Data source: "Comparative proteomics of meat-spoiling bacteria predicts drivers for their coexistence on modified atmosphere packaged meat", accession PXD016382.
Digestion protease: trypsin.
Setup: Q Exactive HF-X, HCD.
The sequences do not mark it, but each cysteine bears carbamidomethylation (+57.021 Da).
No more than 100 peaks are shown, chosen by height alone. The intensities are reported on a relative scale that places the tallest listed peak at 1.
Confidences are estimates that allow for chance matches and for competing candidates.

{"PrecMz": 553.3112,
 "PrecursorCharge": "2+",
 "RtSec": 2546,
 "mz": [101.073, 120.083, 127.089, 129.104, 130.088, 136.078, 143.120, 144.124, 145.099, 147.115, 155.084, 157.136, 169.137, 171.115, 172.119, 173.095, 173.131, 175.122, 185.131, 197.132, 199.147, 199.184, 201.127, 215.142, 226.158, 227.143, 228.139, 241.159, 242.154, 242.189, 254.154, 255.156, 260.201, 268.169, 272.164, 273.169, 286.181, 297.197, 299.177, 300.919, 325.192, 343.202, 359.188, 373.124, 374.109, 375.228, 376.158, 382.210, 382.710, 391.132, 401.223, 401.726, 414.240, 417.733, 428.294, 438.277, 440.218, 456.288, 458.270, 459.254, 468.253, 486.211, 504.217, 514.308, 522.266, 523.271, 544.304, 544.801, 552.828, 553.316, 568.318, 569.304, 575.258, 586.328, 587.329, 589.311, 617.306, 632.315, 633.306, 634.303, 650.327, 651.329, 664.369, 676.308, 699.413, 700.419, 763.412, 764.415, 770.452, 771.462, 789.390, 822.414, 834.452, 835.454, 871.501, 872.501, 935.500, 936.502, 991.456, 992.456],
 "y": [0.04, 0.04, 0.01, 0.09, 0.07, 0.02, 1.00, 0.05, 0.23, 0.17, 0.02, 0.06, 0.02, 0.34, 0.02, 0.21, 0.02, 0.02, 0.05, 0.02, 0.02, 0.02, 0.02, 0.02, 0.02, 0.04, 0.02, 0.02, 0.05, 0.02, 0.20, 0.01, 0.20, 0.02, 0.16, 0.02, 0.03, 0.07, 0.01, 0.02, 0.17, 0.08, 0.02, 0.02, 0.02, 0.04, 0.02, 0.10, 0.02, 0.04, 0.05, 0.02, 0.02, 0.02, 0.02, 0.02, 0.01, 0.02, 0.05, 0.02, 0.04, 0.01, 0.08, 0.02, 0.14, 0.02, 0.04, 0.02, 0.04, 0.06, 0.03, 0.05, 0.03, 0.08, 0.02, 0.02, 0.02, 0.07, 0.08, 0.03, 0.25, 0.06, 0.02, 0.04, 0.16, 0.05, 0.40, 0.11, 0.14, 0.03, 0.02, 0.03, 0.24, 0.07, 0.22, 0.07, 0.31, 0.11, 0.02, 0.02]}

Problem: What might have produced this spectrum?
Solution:
- GITALQM[Oxidation]DIK (good)

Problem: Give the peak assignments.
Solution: 101.073 = Imm-Q; 129.104 = y1-18; 130.088 = y1-17; 143.120 = a2; 144.124 = a2 isotope; 145.099 = TA-28 internal; 147.115 = y1; 155.084 = TA-18 internal; 157.136 = AL-28 internal; 171.115 = b2; 172.119 = b2 isotope; 173.095 = TA internal; 185.131 = AL internal; 197.132 = IT-18 internal; 215.142 = IT internal; 242.154 = LQ internal; 242.189 = y2-18; 254.154 = b3-18; 255.156 = b3-18 isotope; 260.201 = y2; 268.169 = ITA-18 internal; 272.164 = b3; 273.169 = b3 isotope; 286.181 = ITA internal; 325.192 = b4-18; 343.202 = b4; 375.228 = y3; 376.158 = M[Oxidation]DI internal; 382.210 = y6(2+); 382.710 = y6(2+) isotope; 391.132 = QM[Oxidation]D internal; 414.240 = TALQ internal; 417.733 = y7(2+); 428.294 = a5; 438.277 = b5-18; 456.288 = b5; 458.270 = y4-64; 468.253 = y8(2+); 504.217 = LQM[Oxidation]D internal; 522.266 = y4; 523.271 = y4 isotope; 544.304 = precursor-18(2+); 544.801 = precursor-18(2+) isotope; 586.328 = y5-64; 587.329 = y5-64 isotope; 632.315 = y5-18; 633.306 = y5-17; 650.327 = y5; 651.329 = y5 isotope; 699.413 = y6-64; 700.419 = y6-64 isotope; 763.412 = y6; 764.415 = y6 isotope; 770.452 = y7-64; 771.462 = y7-64 isotope; 834.452 = y7; 835.454 = y7 isotope; 871.501 = y8-64; 872.501 = y8-64 isotope; 935.500 = y8; 936.502 = y8 isotope

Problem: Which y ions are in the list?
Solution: y1, y2, y3, y4, y5, y6, y7 and y8.

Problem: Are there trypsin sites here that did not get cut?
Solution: Missed sites: 0.

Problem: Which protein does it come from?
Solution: Polyribonucleotide nucleotidyltransferase (pnp, A0A7Z8CYB3, Carnobacterium divergens), residues 505 to 514; it is shared, with other genes numbering 2.

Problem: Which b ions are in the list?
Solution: b2, b3, b4 and b5.